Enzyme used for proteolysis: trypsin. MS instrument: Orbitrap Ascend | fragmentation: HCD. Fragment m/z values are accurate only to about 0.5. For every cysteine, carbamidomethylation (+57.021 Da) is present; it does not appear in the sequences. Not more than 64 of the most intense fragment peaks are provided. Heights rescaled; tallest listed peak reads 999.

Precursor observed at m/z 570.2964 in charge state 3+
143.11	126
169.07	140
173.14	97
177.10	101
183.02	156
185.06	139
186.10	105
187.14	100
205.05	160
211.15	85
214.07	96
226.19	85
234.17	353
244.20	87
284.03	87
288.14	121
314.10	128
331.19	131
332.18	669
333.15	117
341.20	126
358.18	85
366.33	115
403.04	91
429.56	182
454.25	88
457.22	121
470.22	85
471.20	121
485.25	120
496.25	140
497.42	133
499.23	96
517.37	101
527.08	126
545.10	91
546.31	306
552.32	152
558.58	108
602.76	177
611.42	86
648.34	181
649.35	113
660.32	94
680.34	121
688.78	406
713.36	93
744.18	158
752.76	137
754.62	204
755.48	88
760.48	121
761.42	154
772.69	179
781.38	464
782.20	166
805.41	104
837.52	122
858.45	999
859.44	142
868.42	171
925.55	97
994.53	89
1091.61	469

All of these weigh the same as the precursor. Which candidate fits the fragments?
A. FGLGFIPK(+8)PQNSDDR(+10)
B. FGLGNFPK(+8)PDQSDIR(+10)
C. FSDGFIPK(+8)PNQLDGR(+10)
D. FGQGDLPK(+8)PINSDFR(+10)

FGQGDLPK(+8)PINSDFR(+10), labeled D. The number of matched b and y ions is 7 for A, 5 for B, 5 for C and 16 for D.

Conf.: 0.99
Fragment matches:
177.10	a2
185.06	y1
205.05	b2
332.18	y2
358.18	b7++
546.31	y9++
602.76	y10++
648.34	y5
660.32	y11++
688.78	y12++
761.42	y6
781.38	y14++
858.45	y7
859.44	y7 isotope
994.53	y8
1091.61	y9